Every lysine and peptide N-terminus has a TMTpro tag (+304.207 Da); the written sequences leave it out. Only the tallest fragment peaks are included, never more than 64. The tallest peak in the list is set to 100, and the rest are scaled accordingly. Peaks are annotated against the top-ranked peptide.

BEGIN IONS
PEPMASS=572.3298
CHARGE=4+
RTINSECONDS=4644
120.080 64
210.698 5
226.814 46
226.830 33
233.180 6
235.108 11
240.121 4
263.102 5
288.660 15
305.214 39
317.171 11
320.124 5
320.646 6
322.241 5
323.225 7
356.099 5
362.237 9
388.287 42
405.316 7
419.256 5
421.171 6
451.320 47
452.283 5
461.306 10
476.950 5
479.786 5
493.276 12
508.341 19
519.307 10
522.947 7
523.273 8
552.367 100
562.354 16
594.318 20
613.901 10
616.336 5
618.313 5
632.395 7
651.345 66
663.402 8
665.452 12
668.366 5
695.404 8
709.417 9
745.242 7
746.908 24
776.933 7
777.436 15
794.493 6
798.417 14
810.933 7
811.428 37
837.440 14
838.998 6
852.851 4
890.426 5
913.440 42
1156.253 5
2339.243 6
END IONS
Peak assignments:
- 451.320: y1
- 552.367: y2
- 665.452: y3
- 794.493: y4
- 613.901: y5++
- 362.237: b1
- 493.276: b2
- 594.318: b3
- 651.345: b4
- 798.417: b5
- 913.440: b6
- 746.908: b8++
- 811.428: b9++
- 235.108: internal FD-CO
- 263.102: internal FD
- 320.124: internal GFD
- 421.171: internal TGFD
- 562.354: internal KE
- 695.404: internal DFK
- 709.417: internal FKE
- 120.080: imm. F
- 305.214: intact tag
Plausible peptides:
#1 GMTGFDFKEITK: very high
PTMs: only the fixed ones
Calculated mass: 2285.2911 Da
Mass error: -0.5 ppm
Bond coverage: 11 of 11
Protein match: Large ribosomal subunit protein uL2 (rplB, Q6MJ17)
Precursor neutral mass: 2285.290 Da
Residues whose order the peaks leave open: none

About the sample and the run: Origin (species): Bdellovibrio bacteriovorus HD100. Recorded for this sample: strain: HD100 and K-12 MG1655; material: cell pellet; genotype: wild type; medium: Ca/HEPES buffer. Proteins were cut into peptides with trypsin. For these measurements the instrument was Orbitrap Fusion Lumos.